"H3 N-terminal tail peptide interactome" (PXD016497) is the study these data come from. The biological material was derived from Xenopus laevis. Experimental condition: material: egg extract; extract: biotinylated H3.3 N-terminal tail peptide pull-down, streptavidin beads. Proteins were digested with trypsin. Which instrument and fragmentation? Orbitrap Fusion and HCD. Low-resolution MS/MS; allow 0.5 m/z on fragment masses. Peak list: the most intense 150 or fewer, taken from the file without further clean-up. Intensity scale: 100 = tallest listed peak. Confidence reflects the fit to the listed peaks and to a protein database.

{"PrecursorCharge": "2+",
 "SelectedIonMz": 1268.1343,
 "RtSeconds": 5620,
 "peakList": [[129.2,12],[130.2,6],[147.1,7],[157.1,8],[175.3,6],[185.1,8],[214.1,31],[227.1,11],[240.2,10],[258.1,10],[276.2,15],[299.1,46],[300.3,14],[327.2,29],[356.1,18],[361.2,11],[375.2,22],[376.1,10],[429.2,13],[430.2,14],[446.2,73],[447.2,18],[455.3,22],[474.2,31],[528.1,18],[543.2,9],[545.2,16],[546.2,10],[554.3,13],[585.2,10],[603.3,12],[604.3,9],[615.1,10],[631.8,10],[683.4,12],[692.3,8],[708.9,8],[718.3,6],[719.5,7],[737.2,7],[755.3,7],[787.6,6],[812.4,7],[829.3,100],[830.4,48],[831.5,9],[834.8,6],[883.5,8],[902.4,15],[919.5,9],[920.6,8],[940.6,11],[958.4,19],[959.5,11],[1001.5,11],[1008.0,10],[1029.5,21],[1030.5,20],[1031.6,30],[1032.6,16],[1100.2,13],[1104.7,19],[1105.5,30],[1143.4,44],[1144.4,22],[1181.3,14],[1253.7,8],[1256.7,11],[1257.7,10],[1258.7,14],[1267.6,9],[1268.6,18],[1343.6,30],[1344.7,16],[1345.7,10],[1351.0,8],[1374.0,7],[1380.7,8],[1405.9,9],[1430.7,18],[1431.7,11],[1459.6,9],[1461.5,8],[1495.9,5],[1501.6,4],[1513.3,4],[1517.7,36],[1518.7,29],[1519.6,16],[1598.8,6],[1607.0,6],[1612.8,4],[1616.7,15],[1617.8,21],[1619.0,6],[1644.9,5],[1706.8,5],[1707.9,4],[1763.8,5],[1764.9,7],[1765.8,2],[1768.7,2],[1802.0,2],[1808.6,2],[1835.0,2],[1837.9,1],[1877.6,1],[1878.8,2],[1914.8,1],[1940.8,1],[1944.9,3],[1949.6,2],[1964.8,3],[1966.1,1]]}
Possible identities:
  GVGLFPSNFVSSSLNAEPEEVVEK: very high, 99%
Modifications: none
Chemical formula: C113H175N27O39
Theoretical neutral mass: 2534.2540 Da
Mass error: -0.0 ppm
Explained intensity: 58%
Precursor neutral mass: 2534.254 Da
Order not fixed by the main ion series: G1-V2, S7-N8, P18-E19, E20-V21
Ion assignments: a(2) or y(1)-H2O = 129.2, y(1) = 147.1, b(2) = 157.1, b(3) = 214.1, y(2)-H2O = 258.1, y(2) = 276.2, a(4) = 299.1, b(4) = 327.2, y(3) = 375.2, a(5) = 446.2, b(5) or y(4) = 474.2, a(6) = 543.2, b(6)-NH3 = 554.3, y(5) = 603.3, b(8)-NH3 = 755.3, y(7)-NH3 = 812.4, y(7) = 829.3, y(7) 13C = 830.4, b(9)-NH3 = 902.4, b(9) = 919.5, y(8) = 958.4, y(8) 13C = 959.5, b(10)-NH3 = 1001.5, y(9) = 1029.5, y(19)²⁺ = 1031.6, b(11) = 1105.5, y(10) = 1143.4, y(10) 13C = 1144.4, y(11) = 1256.7, y(11) 13C = 1257.7, y(12) = 1343.6, y(12) 13C = 1344.7, y(13) = 1430.7, y(13) 13C = 1431.7, y(14) = 1517.7, y(14) 13C = 1518.7, y(15)-H2O = 1598.8, y(15) = 1616.7, b(17) = 1706.8, b(17) 13C = 1707.9, y(16) = 1763.8, b(19)-H2O = 1914.8, y(18) = 1964.8